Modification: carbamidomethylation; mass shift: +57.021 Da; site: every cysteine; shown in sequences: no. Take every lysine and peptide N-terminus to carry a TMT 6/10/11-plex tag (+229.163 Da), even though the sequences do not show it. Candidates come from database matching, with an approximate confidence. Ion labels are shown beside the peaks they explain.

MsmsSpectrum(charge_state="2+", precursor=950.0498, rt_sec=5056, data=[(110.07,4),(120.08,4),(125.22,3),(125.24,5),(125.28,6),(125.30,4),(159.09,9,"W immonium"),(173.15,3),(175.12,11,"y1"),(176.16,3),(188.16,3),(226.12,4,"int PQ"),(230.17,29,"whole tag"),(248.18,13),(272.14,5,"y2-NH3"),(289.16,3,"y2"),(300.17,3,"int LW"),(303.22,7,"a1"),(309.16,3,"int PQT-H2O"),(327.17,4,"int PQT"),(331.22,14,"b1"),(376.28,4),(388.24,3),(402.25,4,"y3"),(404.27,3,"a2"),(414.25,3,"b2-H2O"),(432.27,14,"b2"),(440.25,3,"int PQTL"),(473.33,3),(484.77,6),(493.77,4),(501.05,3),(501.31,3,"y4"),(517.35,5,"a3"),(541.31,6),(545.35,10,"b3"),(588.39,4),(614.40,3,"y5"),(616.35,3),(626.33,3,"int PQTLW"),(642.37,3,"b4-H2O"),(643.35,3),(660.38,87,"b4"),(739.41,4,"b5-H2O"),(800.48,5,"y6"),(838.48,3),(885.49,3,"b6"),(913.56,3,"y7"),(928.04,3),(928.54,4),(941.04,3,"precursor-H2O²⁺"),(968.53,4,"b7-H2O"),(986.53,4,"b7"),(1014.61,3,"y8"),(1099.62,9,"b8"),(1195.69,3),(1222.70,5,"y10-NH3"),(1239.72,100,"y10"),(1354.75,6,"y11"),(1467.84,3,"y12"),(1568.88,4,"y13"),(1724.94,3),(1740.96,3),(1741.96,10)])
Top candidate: TTLDPQTLWLVINR - confident, 99%
PTMs: only the fixed ones
Chemical formula: C84[13C]4H144N21[15N]O24
Calculated mass: 1898.0828 Da
Mass error: +1.2 ppm
Intensity explained: 77%
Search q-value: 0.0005
Taxon: Gadus morhua
Order not fixed by the main ion series: P5-Q6

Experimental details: The specimen is from Gadus morhua. Experimental condition: material: liver. enzyme=trypsin. Spectra were recorded on Q Exactive using HCD fragmentation.